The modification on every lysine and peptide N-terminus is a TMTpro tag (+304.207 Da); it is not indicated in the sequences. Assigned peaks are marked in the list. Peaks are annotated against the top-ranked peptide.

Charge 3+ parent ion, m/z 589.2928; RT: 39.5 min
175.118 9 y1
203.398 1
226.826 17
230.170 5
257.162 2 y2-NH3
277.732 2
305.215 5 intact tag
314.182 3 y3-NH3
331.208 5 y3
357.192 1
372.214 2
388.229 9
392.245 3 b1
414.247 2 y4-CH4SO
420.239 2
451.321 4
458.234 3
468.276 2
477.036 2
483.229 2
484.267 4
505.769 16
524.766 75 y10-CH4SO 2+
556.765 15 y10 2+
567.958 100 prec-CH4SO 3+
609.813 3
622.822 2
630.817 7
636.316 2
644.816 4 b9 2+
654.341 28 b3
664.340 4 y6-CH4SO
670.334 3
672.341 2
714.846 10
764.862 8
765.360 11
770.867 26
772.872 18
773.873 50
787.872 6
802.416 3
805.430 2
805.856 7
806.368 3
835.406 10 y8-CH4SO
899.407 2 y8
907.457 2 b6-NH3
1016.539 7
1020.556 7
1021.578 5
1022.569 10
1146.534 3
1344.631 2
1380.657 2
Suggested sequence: SFDGRGNYSM[+15.9949]GVR
Estimated confidence: good, 90%
Mods: oxidation on M10; Elemental formula: C68[13C]7H117N21[15N]2O24S; Backbone bonds with an ion: 6 of 12; Observed mass: 1764.857 Da; Stretches of unproven order: F2-D3, G4-R5, G6-S9, G11-V12

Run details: The digestion used trypsin. MS instrument: Orbitrap Fusion Lumos.